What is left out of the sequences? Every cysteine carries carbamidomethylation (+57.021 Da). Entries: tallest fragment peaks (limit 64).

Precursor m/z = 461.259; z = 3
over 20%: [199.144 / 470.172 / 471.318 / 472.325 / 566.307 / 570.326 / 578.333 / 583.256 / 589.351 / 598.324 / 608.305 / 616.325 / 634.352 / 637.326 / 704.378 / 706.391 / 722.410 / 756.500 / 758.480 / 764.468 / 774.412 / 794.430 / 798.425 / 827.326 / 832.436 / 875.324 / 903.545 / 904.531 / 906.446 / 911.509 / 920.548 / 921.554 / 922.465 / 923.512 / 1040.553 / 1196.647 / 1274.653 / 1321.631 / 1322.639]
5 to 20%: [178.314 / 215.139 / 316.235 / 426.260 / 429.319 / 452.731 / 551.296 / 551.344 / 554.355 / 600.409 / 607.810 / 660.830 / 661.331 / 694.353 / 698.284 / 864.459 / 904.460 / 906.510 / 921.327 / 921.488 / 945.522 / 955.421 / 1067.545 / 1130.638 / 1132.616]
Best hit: IGKICDQLKGHL (prob. 99%)
Calculated mass: 1380.7548 Da | Bond coverage: 9 of 11 | Organism: Homo sapiens | Precursor neutral mass: 1380.755 Da | Order not shown by the fragments: I1-G2, K9-G10
Ions assigned: c3+ (316.24), c4+ (429.32), z5+ (551.34), c5+ (589.35), z10++ (598.32), c11++ (634.35), c6+ (704.38), z7+ (794.43), c7+ (832.44), c8+ (945.52), z9+ (1067.55), c10+ (1130.64), z10+H+ (1196.65)

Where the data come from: Derived from Homo sapiens. Sample details: method: Orbitrap Fusion Lumos, chymotrypsin digest, EThcD. The enzyme used for digestion was chymotrypsin. How were the ions fragmented? By EThcD.